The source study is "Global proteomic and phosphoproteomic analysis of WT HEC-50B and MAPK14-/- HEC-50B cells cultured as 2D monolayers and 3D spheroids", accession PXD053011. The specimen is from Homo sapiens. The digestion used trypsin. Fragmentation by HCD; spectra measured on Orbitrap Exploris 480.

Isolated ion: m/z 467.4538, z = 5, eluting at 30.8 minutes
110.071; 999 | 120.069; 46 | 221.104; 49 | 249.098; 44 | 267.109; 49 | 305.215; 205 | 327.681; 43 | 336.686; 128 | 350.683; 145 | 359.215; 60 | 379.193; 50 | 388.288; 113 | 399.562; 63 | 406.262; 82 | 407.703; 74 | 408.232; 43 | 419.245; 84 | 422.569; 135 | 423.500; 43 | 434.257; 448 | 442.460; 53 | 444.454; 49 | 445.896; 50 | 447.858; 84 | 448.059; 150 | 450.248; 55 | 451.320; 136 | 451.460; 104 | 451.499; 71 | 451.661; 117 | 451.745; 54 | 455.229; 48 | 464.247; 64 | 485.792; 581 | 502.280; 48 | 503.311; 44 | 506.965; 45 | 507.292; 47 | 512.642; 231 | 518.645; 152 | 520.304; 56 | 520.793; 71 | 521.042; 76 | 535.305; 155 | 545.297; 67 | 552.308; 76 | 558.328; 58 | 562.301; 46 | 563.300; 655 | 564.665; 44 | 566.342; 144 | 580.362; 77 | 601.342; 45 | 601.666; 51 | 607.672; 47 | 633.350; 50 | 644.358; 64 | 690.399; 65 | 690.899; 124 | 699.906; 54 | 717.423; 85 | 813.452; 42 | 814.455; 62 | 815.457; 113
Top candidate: [TMTpro]-EEHGGLIRS[Phospho]PRHEK[TMTpro]
Confidence: near certain
Mods: a TMTpro tag on the N-terminus, phosphorylation on S9 and a TMTpro tag on K14 | Mass error: +1.2 ppm | Cleavages seen: 12 of 13 | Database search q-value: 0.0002 | Source protein: Splicing factor U2AF 65 kDa subunit (U2AF2, P26368) | Position in protein: 71-84 | Protein's organism: Homo sapiens | Measured neutral mass: 2332.233 Da | Order taken from the database: P10-R11
Fragment annotation:
| m/z | ion |
|---|---|
| 451.320 | y1 |
| 580.362 | y2 |
| 717.423 | y3 |
| 359.215 | y3++ |
| 485.792 | y5++ |
| 507.292 | y9+++ |
| 545.297 | y11+++ |
| 434.257 | b1 |
| 563.300 | b2 |
| 350.683 | b3++ |
| 379.193 | b4++ |
| 407.703 | b5++ |
| 464.247 | b6++ |
| 520.793 | b7++ |
| 399.562 | b8+++ |
| 455.229 | b9+++ |
| 520.304 | y6-H3PO4++ |
| 633.350 | b9-H3PO4++ |
| 406.262 | a1 |
| 535.305 | a2 |
| 447.858 | p-H3PO4^5 |
| 249.098 | int. EH-H2O |
| 267.109 | int. EH |
| 110.071 | imm(H) |
| 305.215 | intact tag |
| 448.059 | p-H3PO4^5 isotope |